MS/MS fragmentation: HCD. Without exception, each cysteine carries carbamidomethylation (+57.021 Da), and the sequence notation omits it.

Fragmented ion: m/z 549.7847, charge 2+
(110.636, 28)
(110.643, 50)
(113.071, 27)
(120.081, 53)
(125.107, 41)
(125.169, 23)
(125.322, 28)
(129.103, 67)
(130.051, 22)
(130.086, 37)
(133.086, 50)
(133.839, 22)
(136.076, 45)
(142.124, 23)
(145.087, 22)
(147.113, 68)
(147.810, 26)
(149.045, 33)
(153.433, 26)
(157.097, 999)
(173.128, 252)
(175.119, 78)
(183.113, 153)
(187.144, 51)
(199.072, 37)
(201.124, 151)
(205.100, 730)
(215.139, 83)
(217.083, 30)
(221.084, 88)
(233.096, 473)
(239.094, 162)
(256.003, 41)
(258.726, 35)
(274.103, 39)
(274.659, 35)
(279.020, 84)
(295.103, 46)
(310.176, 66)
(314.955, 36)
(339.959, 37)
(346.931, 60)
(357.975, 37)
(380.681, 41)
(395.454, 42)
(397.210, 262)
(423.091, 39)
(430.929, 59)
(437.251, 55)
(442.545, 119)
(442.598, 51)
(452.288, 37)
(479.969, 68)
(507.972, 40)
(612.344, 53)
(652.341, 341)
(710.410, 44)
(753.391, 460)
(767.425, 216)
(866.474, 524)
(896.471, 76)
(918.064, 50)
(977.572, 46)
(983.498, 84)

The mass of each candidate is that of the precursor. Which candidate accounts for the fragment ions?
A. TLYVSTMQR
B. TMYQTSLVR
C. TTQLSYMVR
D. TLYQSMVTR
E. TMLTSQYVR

Which one? E, TMLTSQYVR.

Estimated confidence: 0.98
Fragment ions: 136.076 is imm(Y), 175.119 is y1, 205.100 is a2, 233.096 is b2, 437.251 is y3, 652.341 is y5, 753.391 is y6, 866.474 is y7
Further peaks fit a co-eluting peptide: LSEGVTISYK, 2+, precursor 548.80. Ions: 147.113 is y1, 201.124 is b2, 310.176 is y2, 397.210 is y3, 710.410 is y6, 767.425 is y7, 896.471 is y8